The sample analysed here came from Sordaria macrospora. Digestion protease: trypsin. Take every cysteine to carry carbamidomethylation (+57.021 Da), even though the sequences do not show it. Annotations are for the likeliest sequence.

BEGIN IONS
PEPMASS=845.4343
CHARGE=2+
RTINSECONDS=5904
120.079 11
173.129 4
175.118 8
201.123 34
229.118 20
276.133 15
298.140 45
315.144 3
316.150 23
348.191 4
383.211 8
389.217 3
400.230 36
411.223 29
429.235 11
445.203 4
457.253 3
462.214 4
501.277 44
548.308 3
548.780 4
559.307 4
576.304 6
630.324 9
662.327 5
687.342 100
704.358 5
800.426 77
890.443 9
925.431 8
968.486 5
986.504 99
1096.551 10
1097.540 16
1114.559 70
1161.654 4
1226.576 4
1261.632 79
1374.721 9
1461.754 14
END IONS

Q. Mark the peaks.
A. {"y1": 175.118, "y3": 400.230, "y4": 501.277, "y5": 630.324, "y6": 687.342, "y7": 800.426, "y8": 986.504, "y9": 1114.559, "y10": 1261.632, "y11": 1374.721, "y12": 1461.754, "b2": 229.118, "b3": 316.150, "b4": 429.235, "b5": 576.304, "b6": 704.358, "b7": 890.443, "y8-H2O": 968.486, "y9-H2O": 1096.551, "y9-NH3": 1097.540, "y9-H2O^2": 548.780, "b3-H2O": 298.140, "b4-H2O": 411.223, "a2": 201.123, "a5": 548.308, "int. FQ": 276.133, "int. QW": 315.144, "int. SLF": 348.191, "int. LFQ": 389.217, "int. FQW": 462.214, "Imm-F": 120.079}

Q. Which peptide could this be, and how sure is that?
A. DISLFQWLGETPQR (99%)

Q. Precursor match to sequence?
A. The m/z should be 845.4334 in theory, so the error is +1.1 ppm.

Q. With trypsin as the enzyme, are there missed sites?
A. No missed cleavages.

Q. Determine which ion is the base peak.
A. What appears at m/z 687.342 is y6, namely the last 6 residues (GETPQR), charge 1+.

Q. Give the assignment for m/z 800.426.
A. Ion y7 is the peak at m/z 800.426: the last 7 residues (LGETPQR), charge 1+.